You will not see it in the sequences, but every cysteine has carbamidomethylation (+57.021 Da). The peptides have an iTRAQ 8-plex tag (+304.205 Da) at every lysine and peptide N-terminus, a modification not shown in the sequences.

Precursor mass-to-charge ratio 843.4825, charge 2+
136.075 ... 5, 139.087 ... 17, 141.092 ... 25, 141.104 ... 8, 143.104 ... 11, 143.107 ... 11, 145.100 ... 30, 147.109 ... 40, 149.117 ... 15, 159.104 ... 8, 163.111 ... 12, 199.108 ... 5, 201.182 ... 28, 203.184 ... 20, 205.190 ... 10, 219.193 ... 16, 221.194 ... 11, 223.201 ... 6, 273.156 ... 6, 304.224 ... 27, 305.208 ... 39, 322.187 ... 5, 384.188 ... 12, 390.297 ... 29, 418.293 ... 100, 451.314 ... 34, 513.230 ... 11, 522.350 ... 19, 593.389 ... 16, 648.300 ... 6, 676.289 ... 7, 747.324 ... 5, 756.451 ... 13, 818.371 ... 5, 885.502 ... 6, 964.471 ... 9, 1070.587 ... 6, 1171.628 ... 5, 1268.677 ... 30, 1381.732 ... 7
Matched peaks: 136.075 is immonium Y, 305.208 is intact tag, 384.188 is internal PTGQ, 390.297 is a1, 418.293 is b1, 451.314 is y1, 513.230 is internal PTGQE, 522.350 is y2, 593.389 is y3, 676.289 is internal PTGQEY, 756.451 is y4, 885.502 is y5, 1070.587 is y7, 1171.628 is y8, 1268.677 is y9
Best match: IPTGQEYAAK - firm
PTMs: only the fixed ones
Formula: C62[13C]14H124N18[15N]2O22
Calculated monoisotopic mass: 1684.9609 Da
Explained intensity: 49%
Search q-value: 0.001
Observed mass: 1684.950 Da

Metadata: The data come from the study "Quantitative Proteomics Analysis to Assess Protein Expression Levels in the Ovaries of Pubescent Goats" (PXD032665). Species sampled: Capra hircus. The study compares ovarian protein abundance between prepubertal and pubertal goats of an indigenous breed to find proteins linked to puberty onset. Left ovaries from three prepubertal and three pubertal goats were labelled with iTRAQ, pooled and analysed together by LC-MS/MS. Experimental condition: strain: Anhui white goat; material: ovary; itraq mix: prepubertal and pubertal ovaries. The enzyme used for digestion was trypsin. Run on Q Exactive HF.